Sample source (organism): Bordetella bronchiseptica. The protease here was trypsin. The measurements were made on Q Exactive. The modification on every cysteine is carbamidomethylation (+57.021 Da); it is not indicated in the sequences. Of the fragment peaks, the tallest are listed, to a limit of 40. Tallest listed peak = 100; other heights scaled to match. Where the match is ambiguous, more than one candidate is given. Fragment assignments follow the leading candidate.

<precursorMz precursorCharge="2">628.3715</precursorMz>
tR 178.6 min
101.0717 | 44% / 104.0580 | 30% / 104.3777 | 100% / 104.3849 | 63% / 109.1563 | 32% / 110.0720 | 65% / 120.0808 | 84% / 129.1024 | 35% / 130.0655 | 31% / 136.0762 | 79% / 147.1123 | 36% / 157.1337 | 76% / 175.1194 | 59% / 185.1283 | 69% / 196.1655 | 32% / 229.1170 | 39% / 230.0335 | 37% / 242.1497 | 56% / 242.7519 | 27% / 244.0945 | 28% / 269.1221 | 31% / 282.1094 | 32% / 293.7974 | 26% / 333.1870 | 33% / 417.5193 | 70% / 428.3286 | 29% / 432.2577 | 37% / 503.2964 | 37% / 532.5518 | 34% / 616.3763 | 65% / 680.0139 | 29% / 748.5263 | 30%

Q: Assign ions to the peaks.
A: 175.1194 = y1 +R, 333.1870 = y3 +GT, 432.2577 = y4 +V, 503.2964 = y5 +A, 616.3763 = y6 +L, 185.1283 = b2 +IA, 242.1497 = b3 +G, 157.1337 = a2, 244.0945 = int. GAD

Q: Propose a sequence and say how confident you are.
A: IAGADLVLAVGTR - 0.99

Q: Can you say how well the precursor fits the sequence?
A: The calculated m/z equals 628.3721; accordingly, the error equals -0.9 ppm.

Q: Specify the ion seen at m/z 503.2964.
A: m/z 503.2964 is assigned as y5, that is, the last 5 residues (AVGTR), charge 1+.

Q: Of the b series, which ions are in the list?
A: b2 and b3.